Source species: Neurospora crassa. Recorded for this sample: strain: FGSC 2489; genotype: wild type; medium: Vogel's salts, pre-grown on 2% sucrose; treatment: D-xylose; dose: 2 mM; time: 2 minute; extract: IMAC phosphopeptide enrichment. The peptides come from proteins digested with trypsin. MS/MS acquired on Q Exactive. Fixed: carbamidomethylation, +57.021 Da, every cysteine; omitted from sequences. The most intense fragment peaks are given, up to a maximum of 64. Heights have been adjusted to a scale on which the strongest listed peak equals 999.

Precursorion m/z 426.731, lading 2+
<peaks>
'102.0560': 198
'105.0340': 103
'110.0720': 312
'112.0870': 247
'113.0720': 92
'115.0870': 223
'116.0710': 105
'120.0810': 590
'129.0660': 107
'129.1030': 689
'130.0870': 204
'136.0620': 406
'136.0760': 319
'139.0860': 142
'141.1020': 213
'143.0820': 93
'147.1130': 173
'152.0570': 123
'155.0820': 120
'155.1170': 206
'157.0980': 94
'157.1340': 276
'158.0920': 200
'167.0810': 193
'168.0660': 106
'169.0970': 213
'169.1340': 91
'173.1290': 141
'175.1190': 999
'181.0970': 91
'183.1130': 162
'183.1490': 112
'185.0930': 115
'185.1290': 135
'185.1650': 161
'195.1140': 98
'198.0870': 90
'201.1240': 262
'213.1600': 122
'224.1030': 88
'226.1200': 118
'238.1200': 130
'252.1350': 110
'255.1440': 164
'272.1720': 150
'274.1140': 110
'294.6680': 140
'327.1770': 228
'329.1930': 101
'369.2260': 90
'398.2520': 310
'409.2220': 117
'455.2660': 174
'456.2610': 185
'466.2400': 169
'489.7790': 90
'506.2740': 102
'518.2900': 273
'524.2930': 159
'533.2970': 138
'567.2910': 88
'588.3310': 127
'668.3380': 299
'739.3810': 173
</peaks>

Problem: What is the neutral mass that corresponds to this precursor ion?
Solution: (m/z − 1.00728) × 2 = 851.447 Da.

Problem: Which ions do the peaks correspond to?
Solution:
112.09  imm(R-NH3)
120.08  imm(F)
157.13  a2
158.09  y1-NH3
175.12  y1
185.13  b2
409.22  y3
466.24  y4
567.29  y5
668.34  y6
739.38  y7

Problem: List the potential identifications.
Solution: IATTGFSR [very strong, 99%]

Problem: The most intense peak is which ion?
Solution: mz=175.1190; ion=y1; description=the last residue (R), charge 1+

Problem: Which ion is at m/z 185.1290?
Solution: mz=185.1290; ion=b2; description=the first 2 residues (IA), charge 1+

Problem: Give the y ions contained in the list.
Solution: y1, y3, y4, y5, y6 and y7.